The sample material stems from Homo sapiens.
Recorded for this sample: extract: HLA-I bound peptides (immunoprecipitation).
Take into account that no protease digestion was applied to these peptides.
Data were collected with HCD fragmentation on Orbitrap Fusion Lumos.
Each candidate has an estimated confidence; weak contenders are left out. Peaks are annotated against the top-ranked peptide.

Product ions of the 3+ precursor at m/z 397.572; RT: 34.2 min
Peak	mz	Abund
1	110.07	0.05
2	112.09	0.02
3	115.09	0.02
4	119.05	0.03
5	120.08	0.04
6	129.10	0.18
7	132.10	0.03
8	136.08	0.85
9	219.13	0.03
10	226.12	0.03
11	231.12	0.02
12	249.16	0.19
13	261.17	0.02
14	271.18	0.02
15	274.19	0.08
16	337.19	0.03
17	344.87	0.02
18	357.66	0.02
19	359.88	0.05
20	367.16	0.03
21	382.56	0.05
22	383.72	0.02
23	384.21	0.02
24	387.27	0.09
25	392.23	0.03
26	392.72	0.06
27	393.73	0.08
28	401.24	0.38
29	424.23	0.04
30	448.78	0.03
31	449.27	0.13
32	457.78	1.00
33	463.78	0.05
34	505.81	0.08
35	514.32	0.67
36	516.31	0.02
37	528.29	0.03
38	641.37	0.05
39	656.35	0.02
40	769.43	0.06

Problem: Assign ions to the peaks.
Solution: 132.10 is y1, 387.27 is y3, 516.31 is y4, 393.73 is y6^2, 457.78 is y7^2, 514.32 is y8^2, 271.18 is y2-NH3, 769.43 is y6-NH3, 448.78 is y7-H2O^2, 449.27 is y7-NH3^2, 505.81 is y8-NH3^2, 249.16 is a2, 528.29 is int. KNRE, 112.09 is immonium R-NH3, 136.08 is immonium Y

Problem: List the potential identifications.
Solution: YLKNREVRL
How sure: confident

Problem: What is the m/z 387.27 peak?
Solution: Ion: y3. m/z: 387.27. Corresponds to the last 3 residues (VRL), charge 1+.